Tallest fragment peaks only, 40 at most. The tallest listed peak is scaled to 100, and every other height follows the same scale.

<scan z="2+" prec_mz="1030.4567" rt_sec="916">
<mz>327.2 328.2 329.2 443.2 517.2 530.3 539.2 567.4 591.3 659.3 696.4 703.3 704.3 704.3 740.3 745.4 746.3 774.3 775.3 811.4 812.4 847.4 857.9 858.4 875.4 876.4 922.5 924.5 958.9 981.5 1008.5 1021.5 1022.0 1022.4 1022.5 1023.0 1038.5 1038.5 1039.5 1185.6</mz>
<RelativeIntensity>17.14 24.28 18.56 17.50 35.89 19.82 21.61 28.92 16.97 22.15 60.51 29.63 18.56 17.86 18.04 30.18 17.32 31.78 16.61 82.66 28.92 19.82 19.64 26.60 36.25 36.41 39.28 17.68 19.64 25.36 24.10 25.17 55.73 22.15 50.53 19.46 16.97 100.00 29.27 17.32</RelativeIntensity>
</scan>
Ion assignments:
y9 1038.5
y6 811.4
y5 696.4
b10 1022.5
y17²⁺ 922.5
b9 875.4
b5 517.2
b8 774.3
b7 703.3
y9 13C 1039.5
y4 567.4
y6 13C 812.4
b9-NH3 858.4
y8 981.5
b3-H2O 328.2
a9 847.4
y16²⁺ 857.9
y7 924.5
b4-NH3 443.2
y10 1185.6
b8 13C 775.3
Candidate sequences:
  DTENGGEATFGGIDESK[+58.0055]FK, leaning, 65%
  DTENGGEATFGGIDESKFK[+58.0055], doubtful, 5%
  other, doubtful, 30%
These differ only in where the modification sits.
Measured neutral mass: 2058.899 Da

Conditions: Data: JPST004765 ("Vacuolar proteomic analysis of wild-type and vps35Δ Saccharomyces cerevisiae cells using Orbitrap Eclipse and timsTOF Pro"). The sample was obtained from Saccharomyces cerevisiae. Conditions of this sample: strain: BY4741; material: isolated vacuoles; genotype: vps35 deletion; time: stationary phase. Protein cleavage by trypsin. Low-resolution MS/MS; allow 0.5 m/z on fragment masses.